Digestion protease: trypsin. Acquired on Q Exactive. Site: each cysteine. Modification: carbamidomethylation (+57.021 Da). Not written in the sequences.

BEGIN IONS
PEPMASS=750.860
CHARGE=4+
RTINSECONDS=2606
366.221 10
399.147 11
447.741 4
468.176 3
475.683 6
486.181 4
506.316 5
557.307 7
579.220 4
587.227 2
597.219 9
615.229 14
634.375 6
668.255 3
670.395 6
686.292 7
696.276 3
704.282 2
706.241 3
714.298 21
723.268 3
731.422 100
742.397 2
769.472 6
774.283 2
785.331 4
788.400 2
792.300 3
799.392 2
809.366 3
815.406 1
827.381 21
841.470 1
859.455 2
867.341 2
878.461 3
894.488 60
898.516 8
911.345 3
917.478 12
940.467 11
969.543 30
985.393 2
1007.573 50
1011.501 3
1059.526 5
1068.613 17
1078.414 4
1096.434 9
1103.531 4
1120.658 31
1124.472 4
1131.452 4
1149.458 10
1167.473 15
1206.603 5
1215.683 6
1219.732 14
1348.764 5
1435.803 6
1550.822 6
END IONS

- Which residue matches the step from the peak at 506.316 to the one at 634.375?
  They sit 128.059 apart, and that matches glutamine (Q) (residue mass 128.059).

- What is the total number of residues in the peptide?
  Peptide length = 27 residues.

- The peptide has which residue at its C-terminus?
  The residue is arginine (R).

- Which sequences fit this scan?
  WNYDGSSTGQAPGEDSEVILYPQAIFR, secure

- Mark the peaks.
  y4 506.32, y5 634.38, y6 731.42, y7 894.49, y7²⁺ 447.74, y8 1007.57, y9 1120.66, y10 1219.73, y11 1348.76, y12 1435.80, y13 1550.82, y16²⁺ 917.48, b4 579.22, b6 723.27, b8 911.35, b10 1096.43, b11 1167.47, b6-NH3 706.24, b7-H2O 792.30, b10-H2O 1078.41, b11-H2O 1149.46, int(PGEDS) 486.18, int(PQAIF) 557.31, int(PGEDSE) 615.23

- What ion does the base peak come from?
  The annotation at m/z 731.422 is y6, which stands for the last 6 residues (PQAIFR), charge 1+.

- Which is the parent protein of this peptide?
  Glutamine synthetase, chloroplastic/mitochondrial (GLN2, Q43127), residues 111 to 137; the same sequence is also encoded elsewhere (other genes: 2).

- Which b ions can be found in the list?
  b4, b6, b8, b10 and b11.